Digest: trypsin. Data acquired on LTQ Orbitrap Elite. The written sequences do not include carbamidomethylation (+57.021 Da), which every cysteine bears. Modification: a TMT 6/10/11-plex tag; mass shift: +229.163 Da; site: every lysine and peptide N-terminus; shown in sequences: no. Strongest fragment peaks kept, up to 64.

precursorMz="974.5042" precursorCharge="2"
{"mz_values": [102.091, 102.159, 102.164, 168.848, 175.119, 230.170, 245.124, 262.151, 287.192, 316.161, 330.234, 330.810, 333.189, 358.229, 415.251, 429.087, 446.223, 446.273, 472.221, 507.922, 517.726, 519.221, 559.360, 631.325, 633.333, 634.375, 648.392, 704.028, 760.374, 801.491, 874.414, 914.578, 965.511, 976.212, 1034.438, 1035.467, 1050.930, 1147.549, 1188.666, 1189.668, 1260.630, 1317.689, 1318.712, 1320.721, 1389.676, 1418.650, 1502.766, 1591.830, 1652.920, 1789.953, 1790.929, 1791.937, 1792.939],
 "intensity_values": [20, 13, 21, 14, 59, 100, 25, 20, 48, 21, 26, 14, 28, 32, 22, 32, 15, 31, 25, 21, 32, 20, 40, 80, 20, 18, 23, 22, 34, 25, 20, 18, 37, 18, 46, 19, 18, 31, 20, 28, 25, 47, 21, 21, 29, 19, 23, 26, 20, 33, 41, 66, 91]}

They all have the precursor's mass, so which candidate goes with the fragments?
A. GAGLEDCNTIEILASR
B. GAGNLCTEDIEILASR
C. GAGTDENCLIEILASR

GAGTDENCLIEILASR, labeled C. Number of matched b and y ions: 12 for A, 12 for B and 18 for C.

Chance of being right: 99%
Assignments: y1 at 175.12 | intact tag at 230.17 | y2-NH3 at 245.12 | y2 at 262.15 | b1 at 287.19 | y3-NH3 at 316.16 | a2 at 330.23 | y3 at 333.19 | b2 at 358.23 | b3 at 415.25 | y4 at 446.27 | y5 at 559.36 | b5 at 631.33 | b6 at 760.37 | y7 at 801.49 | b7 at 874.41 | y8 at 914.58 | precursor-H2O^2+ at 965.51 | b8 at 1034.44 | b10 at 1260.63 | y11 at 1317.69 | b11 at 1389.68 | b12 at 1502.77